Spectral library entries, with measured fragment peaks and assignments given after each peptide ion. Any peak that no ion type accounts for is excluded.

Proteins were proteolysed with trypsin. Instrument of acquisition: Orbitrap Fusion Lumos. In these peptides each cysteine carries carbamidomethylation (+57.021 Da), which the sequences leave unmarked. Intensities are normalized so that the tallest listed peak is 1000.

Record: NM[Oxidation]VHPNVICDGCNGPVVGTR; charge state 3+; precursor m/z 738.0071
(110.071 54) imm(H)
(133.043 272) imm(C(cam))
(155.081 44) internal GP
(169.133 99) internal PV-CO
(172.071 43) internal NG
(175.119 132) y1
(197.127 66) internal PV
(212.102 68) internal PN
(254.150 45) internal GPV
(262.085 182) b2
(274.120 68) internal IC
(276.063 137) internal CD
(276.166 70) y2
(311.170 89) internal PNV
(314.691 99) y6^2
(332.100 95) internal GCN
(333.087 147) internal CDG
(333.187 686) y3
(361.153 100) b3
(415.231 62) y4-NH3
(432.256 568) y4
(434.212 66) b4-CH4SO
(448.230 47) internal VHPN
(470.215 111) a4
(498.212 387) b4
(531.327 99) y5
(628.377 684) y6
(685.398 877) y7
(709.309 354) b6
(744.377 125) b7-CH4SO
(780.380 461) a7
(782.417 179) y8-NH3
(791.348 66) b7-NH3
(799.441 793) y8
(808.376 1000) b7
(857.461 152) b8-CH4SO
(893.462 51) a8
(904.432 109) b8-NH3
(921.460 653) b8
(942.451 59) y9-NH3
(959.472 212) y9
(999.469 155) y10-NH3
(1016.490 399) y10
(1081.494 94) b9
(1114.486 160) y11-NH3
(1131.517 388) y11
(1189.542 72) b11-CH4SO
(1196.509 77) b10
(1253.535 127) b11
(1291.546 334) y12
(1584.626 71) b14
Reliability: 99%

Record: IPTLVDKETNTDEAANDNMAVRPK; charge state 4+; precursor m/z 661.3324
(104.053 106) imm(M)
(129.102 91) y1-H2O
(171.113 138) internal AV
(181.097 88) internal PT-H2O
(183.149 128) a2
(187.144 193) internal TL-CO
(199.108 186) internal PT
(211.143 126) b2
(215.139 139) internal TL
(230.077 106) internal ND
(244.165 137) y2
(294.180 144) b3-H2O
(312.191 161) b3
(400.266 256) y3
(499.334 503) y4
(526.282 88) internal PTLVD
(570.371 1000) y5
(701.417 385) y6
(800.395 84) b22^3
(811.396 140) y22^3
(815.457 405) y7
(930.483 208) y8
(1027.496 161) y9-NH3
(1044.524 372) y9
(1098.528 130) y10-NH3
(1115.563 265) y10
(1186.600 110) y11
(1256.112 103) y23-H2O^2
(1315.636 153) y12
(1327.667 116) b12
(1509.731 136) b14-H2O
(1527.754 115) b14
(1531.719 161) y14
(1827.844 93) b17
(1875.834 88) y17
(2118.963 147) y19
(2313.103 117) y21-H2O
(2331.119 248) y21
(2414.139 119) y22-H2O
(2529.221 231) y23
Reliability: 99%

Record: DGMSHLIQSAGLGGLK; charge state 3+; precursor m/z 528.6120
(101.071 158) imm(Q)
(104.053 156) imm(M)
(110.071 78) imm(H)
(129.102 56) y1-H2O
(130.086 34) y1-NH3
(145.061 87) a2
(147.113 94) y1
(173.055 84) b2
(198.087 52) internal QS-H2O
(216.099 46) internal QS
(225.098 130) internal SH
(251.150 51) internal HL
(260.197 59) y2
(285.156 61) internal GLGG
(317.218 93) y3
(338.182 144) internal SHL
(356.137 42) internal MSH
(374.239 406) y4
(451.265 40) internal SHLI
(487.322 131) y5
(510.174 122) b5-H2O
(544.345 1000) y6
(613.275 188) a6
(615.381 394) y7
(623.253 120) b6-H2O
(640.872 40) y13^2
(641.269 670) b6
(684.402 47) y8-H2O
(702.413 946) y8
(726.359 244) a7
(736.347 85) b7-H2O
(754.355 539) b7
(812.463 208) y9-H2O
(813.447 273) y9-NH3
(830.472 169) y9
(882.415 35) b8
(943.556 117) y10
(951.431 177) b9-H2O
(969.447 94) b9
(1039.617 43) y11-NH3
(1056.640 83) y11
(1097.500 46) b11
(1263.709 88) y13-NH3
(1411.768 46) y14
(1468.785 54) y15
Reliability: 99%

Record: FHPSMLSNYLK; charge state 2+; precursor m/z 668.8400
(110.071 122) imm(H)
(120.081 23) imm(F)
(129.102 26) y1-H2O
(130.086 26) y1-NH3
(136.076 52) imm(Y)
(147.113 39) y1
(185.092 24) internal PS
(235.119 25) internal HP
(257.139 323) a2
(260.196 31) y2
(285.134 1000) b2
(298.121 23) internal PSM-H2O
(316.132 54) internal PSM
(332.163 11) internal SML
(365.144 28) internal SNY
(382.187 10) b3
(423.258 24) y3
(429.217 46) internal PSML
(478.228 14) internal LSNY
(516.246 31) internal PSMLS
(537.303 50) y4
(624.335 91) y5
(630.291 41) internal PSMLSN
(713.342 15) b6
(737.418 46) y6
(868.457 53) y7
(896.407 17) b8-H2O
(914.411 37) b8
(955.489 88) y8
(1034.537 33) y9-H2O
(1035.518 73) y9-NH3
(1052.542 984) y9
(1171.586 40) y10-H2O
Reliability: 99%

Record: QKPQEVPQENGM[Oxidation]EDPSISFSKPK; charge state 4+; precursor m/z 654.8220
(102.055 46) imm(E)
(120.080 48) b2-H2O^2
(129.102 330) y1-H2O
(147.112 38) y1
(157.097 37) internal PS-CO
(167.082 44) internal PS-H2O
(185.092 42) internal PS
(198.123 70) internal PQ-CO
(216.134 127) internal SK
(226.118 324) internal PQ
(226.156 37) y2-H2O
(239.149 166) b2-H2O
(240.133 127) b2-NH3
(244.165 230) y2
(355.161 363) internal PQE
(355.694 39) b6^2
(372.260 52) y3
(450.236 71) internal SFSK
(454.229 304) internal PQEV
(459.295 99) y4
(465.247 51) b4-NH3
(593.302 52) b5-H2O
(594.289 198) b5-NH3
(606.360 150) y5
(611.310 216) b5
(682.386 72) a6
(692.368 164) b6-H2O
(693.383 794) y6
(710.385 185) b6
(806.473 151) y7
(893.502 133) y8
(945.441 41) y17-NH3^2
(990.562 1000) y9
(1105.592 73) y10
(1234.630 77) y11
(1552.731 67) y14
(1681.781 91) y15
(1842.890 141) y17-CH4SO
(1906.883 302) y17
Reliability: 99%